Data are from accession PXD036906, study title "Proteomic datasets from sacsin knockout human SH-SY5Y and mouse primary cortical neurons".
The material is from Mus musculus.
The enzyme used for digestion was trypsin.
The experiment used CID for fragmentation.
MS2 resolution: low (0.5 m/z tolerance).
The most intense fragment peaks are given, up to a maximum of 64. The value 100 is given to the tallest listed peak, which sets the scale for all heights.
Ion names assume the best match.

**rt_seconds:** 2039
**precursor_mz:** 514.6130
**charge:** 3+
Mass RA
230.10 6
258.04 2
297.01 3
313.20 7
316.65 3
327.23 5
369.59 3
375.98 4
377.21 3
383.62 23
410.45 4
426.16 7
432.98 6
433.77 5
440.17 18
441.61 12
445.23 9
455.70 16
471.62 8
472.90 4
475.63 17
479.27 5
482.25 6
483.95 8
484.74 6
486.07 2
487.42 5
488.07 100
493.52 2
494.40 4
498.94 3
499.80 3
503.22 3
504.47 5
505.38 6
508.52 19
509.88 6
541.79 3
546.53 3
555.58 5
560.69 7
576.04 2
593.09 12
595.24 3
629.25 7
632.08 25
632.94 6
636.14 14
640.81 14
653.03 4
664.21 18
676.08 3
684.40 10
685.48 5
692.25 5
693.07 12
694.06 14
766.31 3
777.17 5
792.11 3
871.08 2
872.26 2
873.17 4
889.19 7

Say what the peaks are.
445.23 [y7++], 455.70 [b6++], 640.81 [b9++ +PLC[Carbamidomethyl]], 684.40 [b10++ +S], 632.08 [b9-H2O++ or y5+]

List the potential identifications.
* [TMT6plex]-RGPLPC[Carbamidomethyl]PLC[Carbamidomethyl]SR (99%)

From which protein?
Serine/threonine-protein kinase LMTK3 (Lmtk3, Q5XJV6), residues 661 to 671.

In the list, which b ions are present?
b6, b9 and b10.